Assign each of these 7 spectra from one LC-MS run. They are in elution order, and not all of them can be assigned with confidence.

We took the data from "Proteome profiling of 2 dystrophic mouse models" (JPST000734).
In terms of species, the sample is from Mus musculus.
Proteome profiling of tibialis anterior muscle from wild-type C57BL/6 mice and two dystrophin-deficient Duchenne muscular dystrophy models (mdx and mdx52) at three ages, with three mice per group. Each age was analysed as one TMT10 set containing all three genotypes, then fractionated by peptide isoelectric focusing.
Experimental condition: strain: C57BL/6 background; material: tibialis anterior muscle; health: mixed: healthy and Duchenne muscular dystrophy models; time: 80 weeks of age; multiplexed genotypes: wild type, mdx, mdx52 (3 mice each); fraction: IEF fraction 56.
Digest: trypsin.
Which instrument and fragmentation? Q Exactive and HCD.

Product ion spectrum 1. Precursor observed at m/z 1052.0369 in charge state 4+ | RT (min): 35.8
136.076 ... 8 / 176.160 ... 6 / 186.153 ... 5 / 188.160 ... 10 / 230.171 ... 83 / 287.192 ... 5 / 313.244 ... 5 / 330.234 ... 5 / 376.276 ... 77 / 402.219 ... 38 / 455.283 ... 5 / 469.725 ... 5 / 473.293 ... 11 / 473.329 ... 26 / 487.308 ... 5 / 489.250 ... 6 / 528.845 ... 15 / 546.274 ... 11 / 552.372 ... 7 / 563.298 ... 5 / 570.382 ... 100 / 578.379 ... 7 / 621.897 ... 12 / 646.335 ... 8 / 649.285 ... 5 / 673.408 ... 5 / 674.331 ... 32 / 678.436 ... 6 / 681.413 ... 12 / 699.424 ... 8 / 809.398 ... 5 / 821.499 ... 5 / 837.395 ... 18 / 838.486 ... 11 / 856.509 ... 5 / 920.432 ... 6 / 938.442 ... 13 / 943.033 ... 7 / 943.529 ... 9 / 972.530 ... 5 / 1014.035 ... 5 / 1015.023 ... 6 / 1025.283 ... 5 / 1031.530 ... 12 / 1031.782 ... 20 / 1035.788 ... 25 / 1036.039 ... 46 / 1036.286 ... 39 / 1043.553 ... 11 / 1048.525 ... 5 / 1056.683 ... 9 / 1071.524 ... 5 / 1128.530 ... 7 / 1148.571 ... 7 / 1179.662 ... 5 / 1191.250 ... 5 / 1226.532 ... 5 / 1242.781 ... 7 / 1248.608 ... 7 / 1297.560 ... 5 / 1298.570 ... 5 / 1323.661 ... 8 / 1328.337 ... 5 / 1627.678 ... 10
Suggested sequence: [TMT6plex]-GDSGQYTC[Carbamidomethyl]QATNDVGK[TMT6plex]DM[Oxidation]C[Carbamidomethyl]SAQLSVK[TMT6plex]EPPK[TMT6plex] at M+1 (near certain)
Mods: a TMT 6/10/11-plex tag on the N-terminus, carbamidomethylation on C8, a TMT 6/10/11-plex tag on K16, oxidation on M18, carbamidomethylation on C19, a TMT 6/10/11-plex tag on K26 and a TMT 6/10/11-plex tag on K30 | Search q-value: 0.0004 | Organism: Mus musculus | Neutral mass: 4204.118 Da (M+1 peak)
Identified fragments:
y3	570.382
cleaved tag	230.171
y1	376.276
prec-CH4SO^4+i	1036.039
prec-CH4SO^4+2i	1036.286
b2	402.219
b5	674.331
y2	473.329
prec-CH4SO^4	1035.788
b6	837.395
y5^2	528.845
b7	938.442
y4-H2O	681.413
y7^2	621.897
b4	546.274
int. K[TMT6plex]D	473.293
b13	1627.678
y5	1056.683
Imm-Y	136.076
y4	699.424
a5	646.335
y7	1242.781
y3-H2O	552.372
y6^2	578.379
b17^2	1128.530
b3	489.250
y8^2	678.436
b7-H2O	920.432
b9	1226.532
y11^2	821.499
b10+i	1298.570
b10	1297.560
a6	809.398
b1	287.192
int. K[TMT6plex]E	487.308
int. SVK[TMT6plex]E	673.408

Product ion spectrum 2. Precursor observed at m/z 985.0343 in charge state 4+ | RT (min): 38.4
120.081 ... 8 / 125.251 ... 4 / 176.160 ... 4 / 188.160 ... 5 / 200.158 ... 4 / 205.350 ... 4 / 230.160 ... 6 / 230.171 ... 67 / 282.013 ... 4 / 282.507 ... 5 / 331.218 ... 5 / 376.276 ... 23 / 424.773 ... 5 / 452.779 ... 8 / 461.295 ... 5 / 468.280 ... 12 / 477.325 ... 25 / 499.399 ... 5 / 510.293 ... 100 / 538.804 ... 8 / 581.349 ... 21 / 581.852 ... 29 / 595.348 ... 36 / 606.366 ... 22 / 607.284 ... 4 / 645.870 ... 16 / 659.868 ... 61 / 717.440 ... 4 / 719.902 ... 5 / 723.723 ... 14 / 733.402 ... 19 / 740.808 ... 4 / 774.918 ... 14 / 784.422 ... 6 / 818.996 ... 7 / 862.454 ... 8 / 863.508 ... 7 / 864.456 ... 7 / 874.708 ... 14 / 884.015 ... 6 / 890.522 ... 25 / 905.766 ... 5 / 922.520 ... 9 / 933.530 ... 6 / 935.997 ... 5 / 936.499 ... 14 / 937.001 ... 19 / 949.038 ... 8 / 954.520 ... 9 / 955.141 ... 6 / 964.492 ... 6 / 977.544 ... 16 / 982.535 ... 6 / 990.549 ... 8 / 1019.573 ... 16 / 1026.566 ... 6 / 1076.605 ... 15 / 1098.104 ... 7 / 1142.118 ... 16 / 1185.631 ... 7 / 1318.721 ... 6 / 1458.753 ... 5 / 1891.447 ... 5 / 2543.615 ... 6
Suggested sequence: [TMT6plex]-TK[TMT6plex]SEN[Deamidated]GLEFTSSGSANTETTK[TMT6plex]VNGSLETK[TMT6plex] at M+2 (very likely)
Mods: a TMT 6/10/11-plex tag on the N-terminus, a TMT 6/10/11-plex tag on K2, deamidation on N5, a TMT 6/10/11-plex tag on K21 and a TMT 6/10/11-plex tag on K29 | Organism: Mus musculus | Neutral mass: 3936.108 Da (M+2 peak)
Identified fragments:
b5^2	510.293
cleaved tag	230.171
b8^2	659.868
b7^2	595.348
y2	477.325
y1	376.276
y3	606.366
b9^2	733.402
b5	1019.573
y7	977.544
b6	1076.605
b10-H2O^2	774.918
b6^2	538.804
y14^2	990.549
b12-NH3^2	862.454
b4^2	452.779
Imm-F	120.081
y17^2	1098.104
y6	863.508
b8	1318.721
y13^2	933.530
y2-H2O^2	230.160
b1	331.218
y24^2	1458.753
y9^2	717.440

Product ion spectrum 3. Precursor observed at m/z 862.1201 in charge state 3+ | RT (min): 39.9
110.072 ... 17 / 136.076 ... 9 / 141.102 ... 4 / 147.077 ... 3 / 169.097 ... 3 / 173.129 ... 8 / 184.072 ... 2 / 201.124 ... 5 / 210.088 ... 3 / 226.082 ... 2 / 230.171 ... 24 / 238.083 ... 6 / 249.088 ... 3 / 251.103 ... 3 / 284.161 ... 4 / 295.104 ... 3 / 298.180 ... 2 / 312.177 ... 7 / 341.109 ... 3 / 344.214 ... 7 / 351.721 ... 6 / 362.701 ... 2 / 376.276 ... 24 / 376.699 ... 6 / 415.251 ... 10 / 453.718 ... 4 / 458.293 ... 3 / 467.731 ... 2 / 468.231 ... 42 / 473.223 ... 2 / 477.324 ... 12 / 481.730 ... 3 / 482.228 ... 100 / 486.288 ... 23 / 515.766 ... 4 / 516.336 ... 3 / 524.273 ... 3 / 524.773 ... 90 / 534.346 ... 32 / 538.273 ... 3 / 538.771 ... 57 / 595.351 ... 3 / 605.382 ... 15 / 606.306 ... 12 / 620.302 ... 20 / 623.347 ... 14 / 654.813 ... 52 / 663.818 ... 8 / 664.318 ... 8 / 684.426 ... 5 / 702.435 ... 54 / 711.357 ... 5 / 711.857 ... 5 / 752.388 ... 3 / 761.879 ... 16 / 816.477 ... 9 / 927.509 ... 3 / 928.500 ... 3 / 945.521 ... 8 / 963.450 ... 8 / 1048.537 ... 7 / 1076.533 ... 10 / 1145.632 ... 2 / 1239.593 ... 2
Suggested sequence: [TMT6plex]-NAAHED[Dehydrated]GGIYSLTVENPAGTK[TMT6plex] (very likely)
Mods: a TMT 6/10/11-plex tag on the N-terminus, dehydration on D6 and a TMT 6/10/11-plex tag on K21 | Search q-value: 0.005 | Organism: Mus musculus | Neutral mass: 2583.338 Da
Identified fragments:
b8^2	482.228
b9^2	538.771
y5	702.435
b11-H2O^2	654.813
y3	534.346
cleaved tag	230.171
y1	376.276
b3	486.288
b10^2	620.302
Imm-H	110.072
b13-H2O^2	761.879
y4	605.382
b4	623.347
y2	477.324
b2	415.251
b9	1076.533
Imm-Y	136.076
y6	816.477
int. SL-CO	173.129
y7	945.521
b11^2+i	664.318
b8	963.450
b11^2	663.818
b4^2	312.177
b1	344.214
a9	1048.537
b5^2	376.699
y5^2	351.721
b12-H2O^2+i	711.857
b12-H2O^2	711.357
y5-H2O	684.426
int. SL	201.124
int. PA-CO	141.102
b7^2	453.718
a4	595.351
y3-H2O	516.336
b5	752.388
y7-NH3	928.500
int. PA	169.097
y7-H2O	927.509
int. ED[Dehydrated]GG	341.109
int. YS	251.103
a3	458.293
b10	1239.593
b8-H2O^2	473.223
y9	1145.632

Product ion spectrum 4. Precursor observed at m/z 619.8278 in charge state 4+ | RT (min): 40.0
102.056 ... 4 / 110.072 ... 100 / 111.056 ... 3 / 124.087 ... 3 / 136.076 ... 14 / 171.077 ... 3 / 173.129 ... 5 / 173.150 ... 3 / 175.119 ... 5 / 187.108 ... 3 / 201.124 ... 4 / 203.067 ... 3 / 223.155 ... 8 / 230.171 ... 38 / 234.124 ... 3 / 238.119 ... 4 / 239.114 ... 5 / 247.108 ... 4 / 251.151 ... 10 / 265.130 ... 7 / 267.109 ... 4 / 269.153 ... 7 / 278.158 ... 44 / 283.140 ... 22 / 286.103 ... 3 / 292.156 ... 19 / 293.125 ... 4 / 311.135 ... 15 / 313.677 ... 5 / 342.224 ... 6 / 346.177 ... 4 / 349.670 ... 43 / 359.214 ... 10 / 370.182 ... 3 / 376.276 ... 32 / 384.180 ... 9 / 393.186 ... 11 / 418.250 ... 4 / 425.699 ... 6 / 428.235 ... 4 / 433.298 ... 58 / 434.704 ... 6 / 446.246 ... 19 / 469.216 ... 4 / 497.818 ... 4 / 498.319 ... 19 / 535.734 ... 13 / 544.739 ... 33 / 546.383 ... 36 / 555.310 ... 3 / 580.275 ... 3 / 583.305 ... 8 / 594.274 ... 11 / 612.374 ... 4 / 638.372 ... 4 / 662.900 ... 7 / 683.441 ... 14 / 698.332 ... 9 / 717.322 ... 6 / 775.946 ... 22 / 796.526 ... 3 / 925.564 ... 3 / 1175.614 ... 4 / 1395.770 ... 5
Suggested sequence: [TMT6plex]-ESHDSTSN[Deamidated]VYTVELHIGK[TMT6plex] at M+1 (very likely)
Mods: a TMT 6/10/11-plex tag on the N-terminus, deamidation on N8 and a TMT 6/10/11-plex tag on K18 | Organism: Mus musculus | Neutral mass: 2475.282 Da (M+1 peak)
Identified fragments:
Imm-H	110.072
y2	433.298
b4^2	349.670
cleaved tag	230.171
y3	546.383
b8^2	544.739
y1	376.276
b2	446.246
b3^2	292.156
y4	683.441
Imm-Y	136.076
b8-H2O^2	535.734
b5^2	393.186
b9^2	594.274
int. LH	251.151
b1	359.214
b4	698.332
b5-H2O^2	384.180
int. LH-CO	223.155
b3	583.305
b11-H2O^2	717.322
y4^2	342.224
b6-H2O^2	434.704
int. TV-CO	173.129
b2-H2O	428.235
int. TV	201.124
a2	418.250
Imm-E	102.056
a3	555.310
y5	796.526
y6	925.564
int. DS	203.067

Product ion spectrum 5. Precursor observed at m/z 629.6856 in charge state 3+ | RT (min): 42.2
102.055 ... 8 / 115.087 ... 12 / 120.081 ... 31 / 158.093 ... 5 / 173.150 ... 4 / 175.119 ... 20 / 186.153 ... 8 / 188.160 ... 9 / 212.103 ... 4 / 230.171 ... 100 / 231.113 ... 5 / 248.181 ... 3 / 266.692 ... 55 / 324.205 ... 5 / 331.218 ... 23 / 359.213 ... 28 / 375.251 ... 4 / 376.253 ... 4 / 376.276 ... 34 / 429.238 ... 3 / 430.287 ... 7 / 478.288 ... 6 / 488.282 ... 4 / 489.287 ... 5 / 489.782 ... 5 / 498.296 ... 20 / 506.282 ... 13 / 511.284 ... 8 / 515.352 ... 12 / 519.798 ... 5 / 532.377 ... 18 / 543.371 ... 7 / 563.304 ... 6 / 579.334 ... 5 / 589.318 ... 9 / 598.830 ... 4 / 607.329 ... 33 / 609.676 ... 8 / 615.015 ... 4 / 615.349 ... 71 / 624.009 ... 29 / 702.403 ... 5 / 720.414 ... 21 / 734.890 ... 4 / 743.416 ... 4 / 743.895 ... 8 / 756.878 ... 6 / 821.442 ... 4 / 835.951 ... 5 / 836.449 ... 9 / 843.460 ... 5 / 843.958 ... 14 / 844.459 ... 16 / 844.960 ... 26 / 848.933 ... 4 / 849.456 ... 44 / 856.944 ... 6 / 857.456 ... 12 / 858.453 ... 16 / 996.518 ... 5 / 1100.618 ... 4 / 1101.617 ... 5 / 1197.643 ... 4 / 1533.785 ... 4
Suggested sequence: [TMT6plex]-EFTLEFSRDRK[TMT6plex] at M+1 (very likely)
Mods: a TMT 6/10/11-plex tag on the N-terminus and a TMT 6/10/11-plex tag on K11 | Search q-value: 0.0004 | Neutral mass: 1886.035 Da (M+1 peak)
Identified fragments:
cleaved tag	230.171
y2^2	266.692
b5	849.456
y1	376.276
b3	607.329
Imm-F	120.081
b1	359.213
a1	331.218
b4	720.414
y2	532.377
b2	506.282
y2-NH3	515.352
b3-H2O	589.318
Imm-E	102.055
a2	478.288
b4-H2O	702.403
a3	579.334
y3^2	324.205
b6	996.518

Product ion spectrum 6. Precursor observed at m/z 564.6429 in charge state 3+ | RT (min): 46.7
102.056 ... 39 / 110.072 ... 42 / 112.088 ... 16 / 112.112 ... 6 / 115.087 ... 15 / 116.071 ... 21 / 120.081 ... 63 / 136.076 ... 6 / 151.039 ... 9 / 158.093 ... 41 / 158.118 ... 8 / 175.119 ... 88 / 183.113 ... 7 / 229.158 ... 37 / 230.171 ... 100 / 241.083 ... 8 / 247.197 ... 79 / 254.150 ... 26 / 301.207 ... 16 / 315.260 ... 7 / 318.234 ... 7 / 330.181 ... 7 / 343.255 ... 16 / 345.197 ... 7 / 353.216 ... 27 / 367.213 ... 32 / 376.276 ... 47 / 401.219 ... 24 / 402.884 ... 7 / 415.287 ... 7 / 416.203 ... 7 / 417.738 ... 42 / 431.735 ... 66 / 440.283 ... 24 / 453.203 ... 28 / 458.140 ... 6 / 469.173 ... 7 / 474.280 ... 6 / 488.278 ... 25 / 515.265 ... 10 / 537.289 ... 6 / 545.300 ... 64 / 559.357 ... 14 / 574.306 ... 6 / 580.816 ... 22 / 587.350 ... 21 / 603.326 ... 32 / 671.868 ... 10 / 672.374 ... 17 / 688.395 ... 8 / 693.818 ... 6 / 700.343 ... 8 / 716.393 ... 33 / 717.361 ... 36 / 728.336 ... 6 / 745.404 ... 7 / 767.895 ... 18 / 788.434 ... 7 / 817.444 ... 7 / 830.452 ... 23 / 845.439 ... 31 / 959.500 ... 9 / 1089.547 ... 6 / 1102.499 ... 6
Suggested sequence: [TMT6plex]-ARFEELNAD[Dehydrated]LFR (very likely)
Mods: a TMT 6/10/11-plex tag on the N-terminus and dehydration on D9 | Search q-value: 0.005 | Neutral mass: 1690.907 Da
Identified fragments:
cleaved tag	230.171
y1	175.119
b5^2	431.735
b7^2	545.300
Imm-F	120.081
y1-NH3	158.093
Imm-E	102.056
b2^2	229.158
b4-NH3	716.393
y5	603.326
b4^2	367.213
b5-NH3	845.439
b6^2	488.278
b2-NH3	440.283
y7	830.452
b8^2	580.816
b3-NH3	587.350
b1	301.207
Imm-R-NH3	112.088
y4-NH3	515.265
y8	959.500
y6-NH3	700.343

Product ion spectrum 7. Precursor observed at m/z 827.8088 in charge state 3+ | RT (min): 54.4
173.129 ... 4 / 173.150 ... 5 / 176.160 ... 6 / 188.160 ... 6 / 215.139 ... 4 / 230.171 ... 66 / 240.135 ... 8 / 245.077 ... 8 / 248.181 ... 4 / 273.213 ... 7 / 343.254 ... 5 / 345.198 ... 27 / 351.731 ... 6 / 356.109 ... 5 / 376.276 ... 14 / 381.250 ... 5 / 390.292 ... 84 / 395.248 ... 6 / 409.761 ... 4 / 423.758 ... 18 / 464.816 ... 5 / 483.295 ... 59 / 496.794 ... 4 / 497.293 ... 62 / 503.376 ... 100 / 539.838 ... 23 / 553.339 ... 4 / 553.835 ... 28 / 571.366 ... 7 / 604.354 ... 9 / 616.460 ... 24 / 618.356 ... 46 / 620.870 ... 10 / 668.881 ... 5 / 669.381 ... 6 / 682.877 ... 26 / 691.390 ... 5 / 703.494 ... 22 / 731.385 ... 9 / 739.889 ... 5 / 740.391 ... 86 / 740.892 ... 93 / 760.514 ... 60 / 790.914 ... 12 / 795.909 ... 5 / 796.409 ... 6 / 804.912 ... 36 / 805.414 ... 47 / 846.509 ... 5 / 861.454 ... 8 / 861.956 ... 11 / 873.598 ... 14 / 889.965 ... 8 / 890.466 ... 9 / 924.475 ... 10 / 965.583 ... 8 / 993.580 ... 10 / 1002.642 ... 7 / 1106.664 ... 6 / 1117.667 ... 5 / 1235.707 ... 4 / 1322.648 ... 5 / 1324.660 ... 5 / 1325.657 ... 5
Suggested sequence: no confident match
Neutral mass: 2480.405 Da